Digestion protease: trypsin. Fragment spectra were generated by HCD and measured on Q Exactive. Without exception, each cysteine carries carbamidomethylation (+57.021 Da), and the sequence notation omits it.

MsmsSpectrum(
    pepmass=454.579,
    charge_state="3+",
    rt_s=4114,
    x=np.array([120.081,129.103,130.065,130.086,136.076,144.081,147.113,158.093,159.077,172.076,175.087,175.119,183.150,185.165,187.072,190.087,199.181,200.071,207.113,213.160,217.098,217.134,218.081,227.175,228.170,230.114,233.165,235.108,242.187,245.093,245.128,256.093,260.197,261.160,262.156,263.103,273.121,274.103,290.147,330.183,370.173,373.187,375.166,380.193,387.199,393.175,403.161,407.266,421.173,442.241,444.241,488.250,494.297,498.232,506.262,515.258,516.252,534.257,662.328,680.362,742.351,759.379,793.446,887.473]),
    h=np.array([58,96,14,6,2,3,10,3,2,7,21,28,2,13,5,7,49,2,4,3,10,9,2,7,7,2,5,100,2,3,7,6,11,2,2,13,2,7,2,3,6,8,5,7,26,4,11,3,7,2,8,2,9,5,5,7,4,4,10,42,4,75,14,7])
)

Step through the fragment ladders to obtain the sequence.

With m/z 454.579 and charge 3+, the precursor has a neutral mass of 1360.715 Da.

y series from the C-terminal end, starting value H2O + H+ (19.018):
y1 175.119: +156.101 = R
y2 290.147: +115.028 = D
y3 387.199: +97.052 = P
y4 515.258: +128.059 = Q
y5 662.328: +147.070 = F
y6 759.379: +97.051 = P
y7 887.473: +128.094 = K
From the last y ion up to MH+: 474.25 = a stretch that the mass alone does not identify

Together the steps give (474.25 Da)KPFQPDR, with each open stretch written as its mass.

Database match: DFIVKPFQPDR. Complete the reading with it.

474.25 = DFIV (calculated 474.248)
The whole peptide comes to 1360.714 Da, against 1360.715 measured.

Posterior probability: 99%
Identified fragments:
175.12  y1 +R
290.15  y2 +D
387.20  y3 +P
515.26  y4 +Q
662.33  y5 +F
759.38  y6 +P
380.19  y6^2+
887.47  y7 +K
444.24  y7^2+
263.10  b2 +DF
158.09  y1-NH3
273.12  y2-NH3
370.17  y3-NH3
498.23  y4-NH3
742.35  y6-NH3
245.09  b2-H2O
235.11  a2
185.17  IV-CO internal
213.16  IV internal
217.13  PF-CO internal
228.17  VK internal
233.17  FI-CO internal
245.13  PF internal
261.16  FI internal
373.19  PFQ internal
120.08  imm(F)